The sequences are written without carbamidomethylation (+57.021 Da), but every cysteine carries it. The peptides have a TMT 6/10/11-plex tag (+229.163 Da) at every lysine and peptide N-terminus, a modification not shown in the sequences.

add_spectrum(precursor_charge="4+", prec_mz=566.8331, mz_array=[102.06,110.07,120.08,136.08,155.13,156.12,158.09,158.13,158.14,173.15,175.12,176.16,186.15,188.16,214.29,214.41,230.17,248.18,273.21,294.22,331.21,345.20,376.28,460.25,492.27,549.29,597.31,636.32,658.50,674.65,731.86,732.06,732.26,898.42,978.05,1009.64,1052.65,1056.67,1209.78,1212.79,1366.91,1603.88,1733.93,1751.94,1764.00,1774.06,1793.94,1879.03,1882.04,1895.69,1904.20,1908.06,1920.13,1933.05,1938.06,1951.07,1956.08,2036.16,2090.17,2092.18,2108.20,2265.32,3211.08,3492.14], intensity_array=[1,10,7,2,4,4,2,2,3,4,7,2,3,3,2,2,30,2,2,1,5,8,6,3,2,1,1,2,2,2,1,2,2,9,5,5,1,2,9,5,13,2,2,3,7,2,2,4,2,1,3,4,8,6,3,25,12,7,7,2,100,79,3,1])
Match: DFGSFDKFKEK [0.90]
PTMs: only the fixed ones; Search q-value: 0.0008; Taxon: Homo sapiens
Matched peaks: tag ion = 230.17 | y5+ = 1366.91 | b6+ = 898.42 | y10+ = 1920.13 | b1+ = 345.20 | immonium F = 120.08 | y1+ = 376.28 | y4+ = 1009.64 | b4+ = 636.32 | b2+ = 492.27 | b3+ = 549.29 | immonium E = 102.06

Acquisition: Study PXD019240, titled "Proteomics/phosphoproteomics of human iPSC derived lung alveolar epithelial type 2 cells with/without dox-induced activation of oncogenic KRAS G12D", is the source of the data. The origin of the sample is Homo sapiens. Digestion enzyme: trypsin. Tandem mass spectra were obtained on Q Exactive HF-X. Fragment m/z values are singly charged equivalents where a charge could be assigned, and as recorded otherwise.